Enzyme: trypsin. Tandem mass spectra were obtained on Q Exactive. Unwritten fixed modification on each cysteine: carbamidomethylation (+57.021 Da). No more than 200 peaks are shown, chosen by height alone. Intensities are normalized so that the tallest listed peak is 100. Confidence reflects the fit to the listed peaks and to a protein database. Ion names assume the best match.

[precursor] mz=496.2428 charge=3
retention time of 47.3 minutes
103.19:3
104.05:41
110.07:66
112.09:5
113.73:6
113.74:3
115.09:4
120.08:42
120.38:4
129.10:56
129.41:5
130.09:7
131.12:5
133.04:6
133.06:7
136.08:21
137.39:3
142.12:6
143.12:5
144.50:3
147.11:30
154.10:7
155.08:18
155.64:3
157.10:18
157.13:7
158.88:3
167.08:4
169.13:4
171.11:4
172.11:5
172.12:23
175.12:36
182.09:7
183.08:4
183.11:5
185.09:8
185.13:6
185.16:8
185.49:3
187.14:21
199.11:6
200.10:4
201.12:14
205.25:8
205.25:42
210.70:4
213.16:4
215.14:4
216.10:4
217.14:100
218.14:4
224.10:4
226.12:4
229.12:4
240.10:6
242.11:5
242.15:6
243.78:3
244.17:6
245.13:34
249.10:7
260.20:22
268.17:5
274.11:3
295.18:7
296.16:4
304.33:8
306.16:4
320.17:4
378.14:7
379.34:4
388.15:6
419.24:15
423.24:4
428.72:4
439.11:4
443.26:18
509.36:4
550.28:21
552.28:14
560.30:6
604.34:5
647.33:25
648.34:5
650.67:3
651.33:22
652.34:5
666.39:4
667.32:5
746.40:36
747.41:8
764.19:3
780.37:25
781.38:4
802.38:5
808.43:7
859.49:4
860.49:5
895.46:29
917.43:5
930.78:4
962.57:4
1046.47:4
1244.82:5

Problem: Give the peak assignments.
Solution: 175.12 [y1], 306.16 [y2], 419.24 [y3], 550.28 [y4], 651.33 [y5], 780.37 [y6], 917.43 [y7], 1046.47 [y8], 200.10 [b2], 182.09 [b2-H2O], 183.08 [b2-NH3], 295.18 [b3-H2O], 296.16 [b3-NH3], 423.24 [b4-H2O], 552.28 [b5-H2O], 172.11 [a2], 104.05 [immonium M], 110.07 [immonium H], 112.09 [immonium R-NH3], 652.34 [y5 13C], 781.38 [y6 13C]

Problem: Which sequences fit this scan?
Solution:
1. QAIQEHETMLMR, 0.99

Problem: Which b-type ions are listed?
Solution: b2.